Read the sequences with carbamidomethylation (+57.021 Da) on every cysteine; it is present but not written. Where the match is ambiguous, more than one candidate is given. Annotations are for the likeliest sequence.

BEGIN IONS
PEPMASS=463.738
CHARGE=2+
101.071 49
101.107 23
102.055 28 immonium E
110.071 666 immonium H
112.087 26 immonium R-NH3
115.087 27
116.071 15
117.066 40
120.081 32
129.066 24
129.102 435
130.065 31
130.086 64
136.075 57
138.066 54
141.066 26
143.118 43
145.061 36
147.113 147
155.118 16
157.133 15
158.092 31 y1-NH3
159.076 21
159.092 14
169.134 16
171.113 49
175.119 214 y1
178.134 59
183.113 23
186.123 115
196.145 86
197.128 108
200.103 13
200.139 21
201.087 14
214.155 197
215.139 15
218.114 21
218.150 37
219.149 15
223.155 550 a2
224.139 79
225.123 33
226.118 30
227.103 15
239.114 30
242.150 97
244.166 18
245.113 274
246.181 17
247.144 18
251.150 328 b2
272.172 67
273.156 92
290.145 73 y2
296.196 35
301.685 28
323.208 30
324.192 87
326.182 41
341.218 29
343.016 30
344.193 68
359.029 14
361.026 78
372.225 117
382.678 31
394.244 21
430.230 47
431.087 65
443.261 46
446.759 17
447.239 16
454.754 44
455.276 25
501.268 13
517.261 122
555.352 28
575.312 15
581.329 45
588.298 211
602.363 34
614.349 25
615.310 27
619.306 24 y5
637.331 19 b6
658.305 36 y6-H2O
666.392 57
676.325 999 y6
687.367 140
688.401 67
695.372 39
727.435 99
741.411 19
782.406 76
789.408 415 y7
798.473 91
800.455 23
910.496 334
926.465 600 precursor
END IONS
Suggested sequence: HIGSIEDR 98%
Share of listed intensity explained: 44%
Cleavages seen: 5 of 7
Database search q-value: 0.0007
Observed mass: 925.461 Da
Stretches of unproven order: S4-E6

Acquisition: The sample comes from Nicotiana benthamiana. Experimental condition: material: leaf nuclear fractions and isolated Cajal bodies; extract: fluorescence-activated sorted nuclei and particles, crosslink reversed; method: label-free, Orbitrap Exploris 480, top20 HCD; pooled peak list. Enzyme: trypsin. Where isotope peaks gave a fragment's charge, it was converted to its singly charged m/z.